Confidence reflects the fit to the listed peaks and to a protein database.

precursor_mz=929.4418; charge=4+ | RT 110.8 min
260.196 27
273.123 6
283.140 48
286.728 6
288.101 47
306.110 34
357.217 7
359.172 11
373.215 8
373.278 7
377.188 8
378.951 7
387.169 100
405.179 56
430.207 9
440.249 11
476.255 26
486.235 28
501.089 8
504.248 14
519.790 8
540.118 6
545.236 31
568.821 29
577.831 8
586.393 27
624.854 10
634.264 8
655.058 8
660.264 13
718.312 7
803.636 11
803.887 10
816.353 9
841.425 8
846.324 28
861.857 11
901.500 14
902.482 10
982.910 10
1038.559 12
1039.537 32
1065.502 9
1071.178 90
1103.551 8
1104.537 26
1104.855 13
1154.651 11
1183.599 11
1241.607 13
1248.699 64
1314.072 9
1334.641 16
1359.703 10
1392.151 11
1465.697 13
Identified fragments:
* 260.196 = y2
* 373.278 = y3
* 586.393 = y6
* 901.500 = y9
* 1038.559 = y10
* 519.790 = y10²⁺
* 1248.699 = y12
* 624.854 = y12²⁺
* 1183.599 = y22²⁺
* 1071.178 = y30³⁺
* 306.110 = b3
* 405.179 = b4
* 504.248 = b5
* 1359.703 = y13-NH3
* 288.101 = b3-H2O
* 387.169 = b4-H2O
* 440.249 = b5-CH4SO
* 486.235 = b5-H2O
* 377.188 = a4
* 476.255 = a5
* 283.140 = int(PGQ)
* 357.217 = int(ASVV)
* 430.207 = int(PGQF)
* 545.236 = int(PGQFD)
* 660.264 = int(PGQFDD)
Plausible peptides:
* M[+15.9949]ASVVPGQFDDADSSDSENKELQPIHAEDGGVLLK (0.90)
Mods: oxidation on M1; Chemical formula: C157H248N42O60S; Calculated monoisotopic mass: 3713.7367 Da; Intensity explained: 66%; Backbone bonds with an ion: 10 of 34; Neutral mass: 3713.738 Da; Residues the ladder does not order: M1-S3, P6-D13, S14-Q23, P24-I25, A27-D29, G30-V32, L34-K35

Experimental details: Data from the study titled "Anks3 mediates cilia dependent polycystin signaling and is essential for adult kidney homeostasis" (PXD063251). Sample: Mus musculus. Sample details: strain: Pkd1 flox/flox; Pax8rtTA; TetOCre; material: primary kidney cell culture; extract: anti-Anks3 immunoprecipitate, 75 kDa gel band. The proteins had been digested by trypsin. The data come from Q Exactive Plus.